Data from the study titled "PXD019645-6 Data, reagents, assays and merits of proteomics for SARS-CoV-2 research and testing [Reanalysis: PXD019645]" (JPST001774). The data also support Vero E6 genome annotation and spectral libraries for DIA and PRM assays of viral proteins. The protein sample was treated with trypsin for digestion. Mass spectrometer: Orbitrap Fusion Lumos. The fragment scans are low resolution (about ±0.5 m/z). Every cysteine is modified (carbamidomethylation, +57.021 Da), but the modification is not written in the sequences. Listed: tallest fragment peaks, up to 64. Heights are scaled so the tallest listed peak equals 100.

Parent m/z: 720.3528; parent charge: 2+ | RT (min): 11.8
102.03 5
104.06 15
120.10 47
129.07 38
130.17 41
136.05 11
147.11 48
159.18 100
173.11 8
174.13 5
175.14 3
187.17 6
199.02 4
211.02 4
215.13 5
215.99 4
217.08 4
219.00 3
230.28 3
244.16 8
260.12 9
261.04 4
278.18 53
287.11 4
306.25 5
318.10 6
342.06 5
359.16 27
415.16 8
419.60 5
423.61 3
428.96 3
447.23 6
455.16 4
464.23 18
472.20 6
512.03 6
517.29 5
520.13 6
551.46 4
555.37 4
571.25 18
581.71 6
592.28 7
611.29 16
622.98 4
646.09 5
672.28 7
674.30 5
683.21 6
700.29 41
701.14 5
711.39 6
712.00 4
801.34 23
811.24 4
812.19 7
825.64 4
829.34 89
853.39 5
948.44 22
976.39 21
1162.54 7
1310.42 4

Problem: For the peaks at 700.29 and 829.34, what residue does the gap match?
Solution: The peaks are 129.05 apart, matching glutamate (E) with residue mass 129.04.

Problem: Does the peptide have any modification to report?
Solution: Negative.

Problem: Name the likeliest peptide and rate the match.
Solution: RSDLVEEFWMK
Conf.: 99%
Other candidates: none close

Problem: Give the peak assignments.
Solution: 104.06 [M immonium]; 120.10 [F immonium]; 129.07 [a1]; 147.11 [y1]; 159.18 [W immonium]; 244.16 [b2]; 260.12 [y2-H2O]; 278.18 [y2]; 342.06 [b3-NH3]; 359.16 [b3]; 415.16 [b7 2+]; 447.23 [y3-NH3]; 455.16 [b4-NH3]; 464.23 [y3]; 472.20 [b4]; 571.25 [b5]; 611.29 [y4]; 700.29 [b6]; 701.14 [b6 iso1]; 711.39 [prec-H2O 2+]; 801.34 [a7]; 829.34 [b7]; 948.44 [a8]; 976.39 [b8]; 1162.54 [b9]

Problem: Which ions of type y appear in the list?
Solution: y1, y2, y3 and y4.

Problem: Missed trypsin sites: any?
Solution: No cut occurred after R1, so the count is 1.

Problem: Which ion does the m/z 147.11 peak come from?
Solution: The signal at m/z 147.11 corresponds to y1, namely the last residue (K), charge 1+.

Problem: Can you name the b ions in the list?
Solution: b2, b3, b4, b5, b6, b7, b8 and b9.